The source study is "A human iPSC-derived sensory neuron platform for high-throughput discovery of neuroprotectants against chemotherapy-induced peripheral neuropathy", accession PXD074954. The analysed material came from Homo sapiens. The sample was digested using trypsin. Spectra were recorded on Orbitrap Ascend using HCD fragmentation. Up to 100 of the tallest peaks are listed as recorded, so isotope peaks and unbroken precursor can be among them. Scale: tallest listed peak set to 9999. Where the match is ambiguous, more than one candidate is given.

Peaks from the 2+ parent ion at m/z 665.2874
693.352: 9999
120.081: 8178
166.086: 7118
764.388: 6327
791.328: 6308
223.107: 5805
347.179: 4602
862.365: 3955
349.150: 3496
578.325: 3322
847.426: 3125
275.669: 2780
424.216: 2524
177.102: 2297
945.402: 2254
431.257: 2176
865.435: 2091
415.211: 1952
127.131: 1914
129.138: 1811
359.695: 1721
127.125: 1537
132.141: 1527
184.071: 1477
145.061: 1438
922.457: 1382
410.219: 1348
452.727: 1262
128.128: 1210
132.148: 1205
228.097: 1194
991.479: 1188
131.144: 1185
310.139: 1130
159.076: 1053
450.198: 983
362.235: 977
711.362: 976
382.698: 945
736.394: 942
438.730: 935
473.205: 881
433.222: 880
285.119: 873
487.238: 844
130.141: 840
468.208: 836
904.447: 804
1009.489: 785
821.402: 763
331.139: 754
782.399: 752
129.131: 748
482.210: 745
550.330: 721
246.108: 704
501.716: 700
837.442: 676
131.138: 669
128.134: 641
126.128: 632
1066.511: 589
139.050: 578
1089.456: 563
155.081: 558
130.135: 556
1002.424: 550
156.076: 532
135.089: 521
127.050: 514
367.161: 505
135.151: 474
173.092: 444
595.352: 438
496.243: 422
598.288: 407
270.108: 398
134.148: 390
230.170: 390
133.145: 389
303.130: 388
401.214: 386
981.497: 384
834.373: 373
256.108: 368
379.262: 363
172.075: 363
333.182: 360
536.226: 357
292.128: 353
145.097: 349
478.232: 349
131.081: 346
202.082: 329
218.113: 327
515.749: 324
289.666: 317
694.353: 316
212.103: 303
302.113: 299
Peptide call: (tmtpro)-GS(ph)FDATGSGF, 99%
Mods: a TMTpro tag on the N-terminus and phosphorylation on S2
Molecular formula: C49[13C]7H82N11[15N]2O22P
Theoretical neutral mass: 1328.5611 Da
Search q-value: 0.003
Measured neutral mass: 1328.560 Da
Peptide ends: one end was not made by the enzyme
Peaks accounted for: 120.081 imm F, 126.128 reporter, 127.050 GS-H2O internal, 127.125 reporter, 127.131 reporter, 128.128 reporter, 128.134 reporter, 129.131 reporter, 129.138 reporter, 130.135 reporter, 130.141 reporter, 131.081 TG-CO internal, 131.138 reporter, 131.144 reporter, 132.141 reporter, 132.148 reporter, 133.145 reporter, 134.148 reporter, 135.151 reporter, 145.061 GS internal, 145.097 AT-CO internal, 155.081 AT-H2O internal, 159.076 TG internal, 166.086 y1+, 173.092 AT internal, 184.071 GSG-H2O internal, 202.082 GSG internal, 223.107 y2+, 228.097 TGS-H2O internal, 246.108 TGS internal, 292.128 y3-H2O+, 303.130 TGSG internal, 310.139 y3+, 349.150 y4-H2O+, 362.235 b1+, 367.161 y4+, 431.257 b2-H3PO4+, 450.198 y5-H2O+, 468.208 y5+, 578.325 b3-H3PO4+, 693.352 b4-H3PO4+, 694.353 b4-H3PO4+ 13C, 764.388 b5-H3PO4+, 791.328 b4+, 834.373 a5+, 862.365 b5+, 865.435 b6-H3PO4+, 922.457 b7-H3PO4+, 945.402 b6-H2O+, 1002.424 b7-H2O+, 1009.489 b8-H3PO4+, 1066.511 b9-H3PO4+, 1089.456 b8-H2O+